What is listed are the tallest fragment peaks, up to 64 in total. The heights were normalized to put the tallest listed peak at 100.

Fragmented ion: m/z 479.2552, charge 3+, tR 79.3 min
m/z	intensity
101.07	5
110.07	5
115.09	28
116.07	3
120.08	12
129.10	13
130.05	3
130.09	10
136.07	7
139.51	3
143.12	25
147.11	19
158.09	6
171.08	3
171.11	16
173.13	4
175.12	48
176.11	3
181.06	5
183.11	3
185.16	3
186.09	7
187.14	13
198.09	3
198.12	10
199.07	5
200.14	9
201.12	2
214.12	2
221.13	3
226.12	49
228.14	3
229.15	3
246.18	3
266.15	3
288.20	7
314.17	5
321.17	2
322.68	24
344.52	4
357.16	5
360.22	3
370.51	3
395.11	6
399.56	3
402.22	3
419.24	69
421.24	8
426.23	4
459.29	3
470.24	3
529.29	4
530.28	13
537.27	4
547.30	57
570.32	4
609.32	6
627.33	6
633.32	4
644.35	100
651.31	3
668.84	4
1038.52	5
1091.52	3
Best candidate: VANLGSLGDQVNVK + a sodium ion in place of a proton (+21.982 Da) (site open), possible, 40% / none of these, possible, 60%
Fragment ions: [(101.07, "Q immonium"), (129.10, "y1-H2O+"), (130.09, "y1-NH3+"), (143.12, "a2+"), (147.11, "y1+"), (171.11, "b2+"), (229.15, "y2-NH3+"), (246.18, "y2+"), (360.22, "y3+"), (459.29, "y4+"), (570.32, "y5-NH3+"), (633.32, "y12++"), (668.84, "y13++"), (1038.52, "y10+")]

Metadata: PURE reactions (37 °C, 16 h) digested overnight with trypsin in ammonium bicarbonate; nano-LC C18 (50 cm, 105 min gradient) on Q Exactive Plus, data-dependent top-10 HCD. Sample details: material: cell-free expression reaction (PURE system); time: 16 h at 37 °C; extract: tryptic digest. Proteolytic enzyme: trypsin.